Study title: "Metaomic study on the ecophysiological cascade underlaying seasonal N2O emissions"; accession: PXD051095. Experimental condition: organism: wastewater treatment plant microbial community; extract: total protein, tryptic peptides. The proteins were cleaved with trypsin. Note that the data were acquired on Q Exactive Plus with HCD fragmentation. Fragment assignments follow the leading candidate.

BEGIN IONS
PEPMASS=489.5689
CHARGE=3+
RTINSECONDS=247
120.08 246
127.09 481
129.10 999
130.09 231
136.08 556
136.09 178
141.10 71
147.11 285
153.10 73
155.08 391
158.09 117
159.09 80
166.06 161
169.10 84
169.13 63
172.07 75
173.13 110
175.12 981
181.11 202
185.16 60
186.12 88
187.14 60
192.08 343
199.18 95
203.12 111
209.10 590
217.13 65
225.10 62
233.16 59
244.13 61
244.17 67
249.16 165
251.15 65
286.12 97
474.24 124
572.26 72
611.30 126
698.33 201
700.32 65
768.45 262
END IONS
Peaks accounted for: 175.12 y1; 474.24 y4; 611.30 y5; 698.33 y6; 155.08 b2; 286.12 b3; 158.09 y1-17; 127.09 a2
Interpretation: GPMVGNNVSHANNR [0.90]
Elemental formula: C58H95N23O20S; Share of listed intensity explained: 31%; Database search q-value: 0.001